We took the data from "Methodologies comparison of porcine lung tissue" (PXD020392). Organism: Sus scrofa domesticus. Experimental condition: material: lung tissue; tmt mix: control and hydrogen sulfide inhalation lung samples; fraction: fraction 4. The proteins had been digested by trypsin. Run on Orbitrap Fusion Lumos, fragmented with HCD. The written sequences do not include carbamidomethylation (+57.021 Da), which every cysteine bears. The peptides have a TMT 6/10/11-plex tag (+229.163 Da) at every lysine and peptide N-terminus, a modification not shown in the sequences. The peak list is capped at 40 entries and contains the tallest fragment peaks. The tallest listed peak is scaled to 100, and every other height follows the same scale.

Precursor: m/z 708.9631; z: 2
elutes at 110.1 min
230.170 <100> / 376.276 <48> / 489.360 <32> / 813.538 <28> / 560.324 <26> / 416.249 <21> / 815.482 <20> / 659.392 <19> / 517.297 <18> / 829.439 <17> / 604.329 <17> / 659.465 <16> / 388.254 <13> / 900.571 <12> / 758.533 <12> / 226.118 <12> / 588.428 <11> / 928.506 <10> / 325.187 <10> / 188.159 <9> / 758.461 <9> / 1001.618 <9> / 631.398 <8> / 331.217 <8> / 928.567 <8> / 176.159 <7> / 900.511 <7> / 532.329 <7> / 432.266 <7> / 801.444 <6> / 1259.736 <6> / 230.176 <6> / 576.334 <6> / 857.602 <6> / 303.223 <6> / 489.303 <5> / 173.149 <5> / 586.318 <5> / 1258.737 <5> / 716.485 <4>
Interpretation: TTQVVGILK [99%]
Mass error: -0.1 ppm
Matched intensity: 59%
Bond coverage: 8 of 8
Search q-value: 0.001
Observed mass: 1415.912 Da
Cleavage: one end was not made by the enzyme
Order not shown by the fragments: none
Peak annotations: whole tag (230.170) | a1 (303.223) | b1 (331.217) | y1 (376.276) | b2 (432.266) | y2 (489.360) | a3 (532.329) | b3 (560.324) | a4 (631.398) | b4 (659.392) | y4 (659.465) | b5 (758.461) | y5 (758.533) | b6 (815.482) | y6 (857.602) | a7 (900.571) | b7 (928.567)